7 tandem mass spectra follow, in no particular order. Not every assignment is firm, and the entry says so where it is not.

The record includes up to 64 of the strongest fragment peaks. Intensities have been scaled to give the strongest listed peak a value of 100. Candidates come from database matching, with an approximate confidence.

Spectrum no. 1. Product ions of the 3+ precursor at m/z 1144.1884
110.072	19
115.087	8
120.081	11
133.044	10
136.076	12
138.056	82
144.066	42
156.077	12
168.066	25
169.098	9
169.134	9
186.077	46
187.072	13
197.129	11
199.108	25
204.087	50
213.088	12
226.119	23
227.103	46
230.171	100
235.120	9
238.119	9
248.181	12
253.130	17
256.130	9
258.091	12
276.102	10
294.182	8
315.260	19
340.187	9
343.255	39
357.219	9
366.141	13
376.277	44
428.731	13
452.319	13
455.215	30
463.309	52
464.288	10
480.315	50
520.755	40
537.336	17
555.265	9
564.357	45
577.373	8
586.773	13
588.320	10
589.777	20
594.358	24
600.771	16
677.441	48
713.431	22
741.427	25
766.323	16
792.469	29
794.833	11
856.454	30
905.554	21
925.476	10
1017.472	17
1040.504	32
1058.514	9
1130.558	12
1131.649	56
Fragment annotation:
m/z 230.17: cleaved tag
m/z 1131.65: y8
m/z 463.31: y2
m/z 480.32: b2
m/z 677.44: y4
m/z 227.10: internal-EP
m/z 564.36: y3
m/z 376.28: y1
m/z 520.76: b8-H3PO4++
m/z 343.26: b1
m/z 1040.50: b8-H3PO4
m/z 455.22: internal-PELD
m/z 856.45: b6
m/z 792.47: y5
m/z 741.43: b5
m/z 199.11: internal-EP-CO
m/z 594.36: b4
m/z 713.43: a5
m/z 905.55: y6
m/z 315.26: a1
m/z 110.07: imm H
m/z 537.34: b3
m/z 766.32: b12-H3PO4++
m/z 600.77: b9-H3PO4++
m/z 428.73: b6++
m/z 452.32: a2
m/z 187.07: internal-GE
m/z 794.83: b13-H3PO4++
m/z 120.08: imm F
m/z 133.04: imm C(cam)
m/z 925.48: b7-H3PO4
m/z 340.19: internal-PEL
m/z 1058.51: y18-NH3++
Candidates: {"[+229.1629]-LHGGFDS[+79.9663]DC[+57.0215]SEDGEALNGEPELDLTSK[+229.1629]": 0.90, "[+229.1629]-LHGGFDSDC[+57.0215]S[+79.9663]EDGEALNGEPELDLTSK[+229.1629]": 0.05}
The site of the modification is ambiguous.
Elemental formula: C135[13C]8H223N34[15N]2O57PS
Measured neutral mass: 3429.543 Da

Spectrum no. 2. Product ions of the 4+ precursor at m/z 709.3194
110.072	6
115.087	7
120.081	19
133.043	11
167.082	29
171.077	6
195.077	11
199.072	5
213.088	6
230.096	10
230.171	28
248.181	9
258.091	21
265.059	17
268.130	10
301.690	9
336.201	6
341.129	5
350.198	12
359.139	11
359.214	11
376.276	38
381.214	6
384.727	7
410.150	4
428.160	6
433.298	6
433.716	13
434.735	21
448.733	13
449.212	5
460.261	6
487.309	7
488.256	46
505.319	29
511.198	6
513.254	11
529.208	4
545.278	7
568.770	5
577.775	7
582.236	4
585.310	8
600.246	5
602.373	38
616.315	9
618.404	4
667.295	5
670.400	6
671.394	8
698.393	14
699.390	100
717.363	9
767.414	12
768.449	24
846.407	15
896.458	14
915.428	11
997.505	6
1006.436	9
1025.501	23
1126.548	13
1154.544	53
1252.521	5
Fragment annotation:
m/z 1154.54: b8-H3PO4
m/z 488.26: b2
m/z 376.28: y1
m/z 602.37: y3
m/z 505.32: y2
m/z 230.17: cleaved tag
m/z 768.45: y5-H3PO4
m/z 1025.50: b7-H3PO4
m/z 258.09: internal-PC[+57.0215]
m/z 265.06: internal-PS[+79.9663]
m/z 698.39: b4
m/z 896.46: b6-H3PO4
m/z 433.72: y5++
m/z 767.41: b5-H3PO4
m/z 359.14: internal-PC[+57.0215]T
m/z 133.04: imm C(cam)
m/z 359.21: b1
m/z 230.10: internal-PC[+57.0215]-CO
m/z 301.69: y3++
m/z 671.39: y4-H3PO4
m/z 585.31: b3
m/z 384.73: y5-H3PO4++
m/z 487.31: y2-H2O
m/z 460.26: a2
m/z 670.40: a4
m/z 336.20: y4-H3PO4++
m/z 1252.52: b8
m/z 341.13: internal-PC[+57.0215]T-H2O
Candidates: {"[+229.1629]-EEPLS[+79.9663]EEEPC[+57.0215]TSTAVPS[+79.9663]PEK[+229.1629]": 0.99}
Elemental formula: C108[13C]8H188N24[15N]2O49P2S
Measured neutral mass: 2833.248 Da

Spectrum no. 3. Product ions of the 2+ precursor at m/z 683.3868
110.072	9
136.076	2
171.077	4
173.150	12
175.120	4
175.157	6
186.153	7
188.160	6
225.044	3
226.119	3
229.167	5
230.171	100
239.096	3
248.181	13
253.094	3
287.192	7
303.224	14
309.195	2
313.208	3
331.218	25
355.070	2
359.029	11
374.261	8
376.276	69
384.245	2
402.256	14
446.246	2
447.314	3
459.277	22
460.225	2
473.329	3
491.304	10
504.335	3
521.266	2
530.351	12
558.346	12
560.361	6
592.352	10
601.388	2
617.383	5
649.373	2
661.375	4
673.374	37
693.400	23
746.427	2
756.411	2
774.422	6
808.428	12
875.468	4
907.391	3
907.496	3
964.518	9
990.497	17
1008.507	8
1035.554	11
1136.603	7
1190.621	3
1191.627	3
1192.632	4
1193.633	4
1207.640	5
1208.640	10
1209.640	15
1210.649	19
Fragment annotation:
m/z 230.17: cleaved tag
m/z 376.28: y1
m/z 673.37: b5
m/z 331.22: b1
m/z 693.40: y4
m/z 459.28: b3
m/z 990.50: b8
m/z 303.22: a1
m/z 402.26: b2
m/z 558.35: b4
m/z 808.43: y5
m/z 530.35: a4
m/z 1035.55: y8
m/z 491.30: y2
m/z 592.35: y3
m/z 964.52: y7
m/z 374.26: a2
m/z 774.42: b6
m/z 875.47: b7
m/z 907.50: y6
m/z 746.43: a6
m/z 384.25: b2-H2O
m/z 756.41: b6-H2O
Candidates: {"[+229.1629]-TAGVN[+0.9840]TTDK[+229.1629]": 0.99}
Elemental formula: C52[13C]8H102N12[15N]2O21
Measured neutral mass: 1364.759 Da

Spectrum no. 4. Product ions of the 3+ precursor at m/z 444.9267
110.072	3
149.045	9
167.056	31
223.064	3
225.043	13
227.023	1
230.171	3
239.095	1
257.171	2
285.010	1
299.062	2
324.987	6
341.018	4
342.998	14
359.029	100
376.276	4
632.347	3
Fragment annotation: none made
Candidates: not identified
Measured neutral mass: 1331.758 Da

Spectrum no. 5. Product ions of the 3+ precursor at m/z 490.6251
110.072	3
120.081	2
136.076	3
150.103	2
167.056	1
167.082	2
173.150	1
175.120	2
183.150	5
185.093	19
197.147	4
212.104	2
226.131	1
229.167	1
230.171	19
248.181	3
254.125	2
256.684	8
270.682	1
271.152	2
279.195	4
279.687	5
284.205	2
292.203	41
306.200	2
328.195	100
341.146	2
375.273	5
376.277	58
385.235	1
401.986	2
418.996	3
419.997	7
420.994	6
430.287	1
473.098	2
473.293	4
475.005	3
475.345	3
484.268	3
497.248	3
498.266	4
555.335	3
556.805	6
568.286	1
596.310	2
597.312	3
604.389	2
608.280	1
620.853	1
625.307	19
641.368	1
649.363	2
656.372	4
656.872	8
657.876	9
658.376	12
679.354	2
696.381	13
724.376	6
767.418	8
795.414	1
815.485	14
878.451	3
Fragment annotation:
m/z 376.28: y1
m/z 230.17: cleaved tag
m/z 498.27: b6++
m/z 475.35: y2
m/z 604.39: y3
Candidates: {"[+229.1629]-SRT[+79.9663]VLQ[+0.9840]VK[+229.1629]": 0.50, "[+229.1629]-S[+79.9663]RTVLQ[+0.9840]VK[+229.1629]": 0.20}
The site of the modification is ambiguous.
Measured neutral mass: 1468.853 Da

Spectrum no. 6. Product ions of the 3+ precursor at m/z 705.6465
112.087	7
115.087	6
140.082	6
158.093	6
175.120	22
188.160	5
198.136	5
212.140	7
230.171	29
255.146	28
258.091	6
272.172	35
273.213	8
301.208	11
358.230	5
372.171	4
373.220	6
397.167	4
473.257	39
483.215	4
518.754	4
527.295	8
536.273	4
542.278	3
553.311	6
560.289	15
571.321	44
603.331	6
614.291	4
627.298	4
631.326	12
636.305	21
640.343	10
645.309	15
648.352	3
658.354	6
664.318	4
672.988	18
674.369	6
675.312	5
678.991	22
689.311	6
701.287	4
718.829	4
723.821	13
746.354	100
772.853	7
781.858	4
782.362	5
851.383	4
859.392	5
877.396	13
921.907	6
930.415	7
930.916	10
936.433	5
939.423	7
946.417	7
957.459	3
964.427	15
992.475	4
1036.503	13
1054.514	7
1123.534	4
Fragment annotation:
m/z 746.35: b6
m/z 571.32: y5
m/z 473.26: b3
m/z 272.17: y2
m/z 230.17: cleaved tag
m/z 255.15: y2-NH3
m/z 175.12: y1
m/z 636.31: y11-H3PO4++
m/z 672.99: prec-H3PO4+++
m/z 560.29: b4
m/z 723.82: b12-H3PO4++
m/z 877.40: b7
m/z 631.33: b5
m/z 301.21: b1
m/z 640.34: y6-H2O
m/z 273.21: a1
m/z 112.09: imm R-NH3
m/z 772.85: y14-H3PO4++
m/z 1054.51: y9-NH3
m/z 946.42: b8-H3PO4
m/z 373.22: y3
m/z 658.35: y6
m/z 158.09: y1-NH3
m/z 258.09: internal-PC[+57.0215]
m/z 603.33: a5
m/z 553.31: y5-H2O
m/z 358.23: b2
m/z 859.39: b7-H2O
m/z 536.27: y9++
m/z 542.28: b4-H2O
m/z 957.46: y8-NH3
Candidates: {"[+229.1629]-AGDSADMS[+79.9663]PC[+57.0215]RSPTTPR": 0.80, "[+229.1629]-AGDSADMSPC[+57.0215]RS[+79.9663]PTTPR": 0.15}
The site of the modification is ambiguous.
Measured neutral mass: 2113.918 Da

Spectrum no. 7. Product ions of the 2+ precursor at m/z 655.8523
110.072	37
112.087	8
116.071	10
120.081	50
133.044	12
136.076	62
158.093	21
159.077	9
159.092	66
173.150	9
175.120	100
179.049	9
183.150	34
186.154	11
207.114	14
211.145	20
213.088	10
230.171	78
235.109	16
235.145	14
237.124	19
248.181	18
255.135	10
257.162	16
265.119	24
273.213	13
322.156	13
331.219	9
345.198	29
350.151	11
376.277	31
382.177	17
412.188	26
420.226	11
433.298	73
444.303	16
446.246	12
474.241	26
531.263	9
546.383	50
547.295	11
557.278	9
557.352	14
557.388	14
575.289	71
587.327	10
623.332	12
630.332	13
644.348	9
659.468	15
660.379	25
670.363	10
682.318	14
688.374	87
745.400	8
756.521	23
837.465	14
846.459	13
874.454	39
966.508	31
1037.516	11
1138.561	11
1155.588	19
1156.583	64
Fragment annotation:
m/z 175.12: y1
m/z 688.37: b4
m/z 230.17: cleaved tag
m/z 575.29: b3
m/z 159.09: imm W
m/z 136.08: imm Y
m/z 874.45: b5
m/z 966.51: y7
m/z 345.20: b1
m/z 474.24: b2
m/z 660.38: a4
m/z 158.09: y1-NH3
m/z 257.16: y2-NH3
m/z 837.47: y6
m/z 846.46: a5
m/z 322.16: internal-WY-CO
m/z 446.25: a2
m/z 623.33: y4
m/z 420.23: y3-NH3
m/z 547.30: a3
m/z 1037.52: b6
m/z 350.15: internal-WY
m/z 670.36: b4-H2O
m/z 557.28: b3-H2O
m/z 112.09: imm R-NH3
Candidates: {"[+229.1629]-N[+0.9840]ETIWYVR": 0.99}
Elemental formula: C58[13C]4H92N13[15N]O17
Measured neutral mass: 1309.690 Da

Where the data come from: The analysed material came from Mus musculus.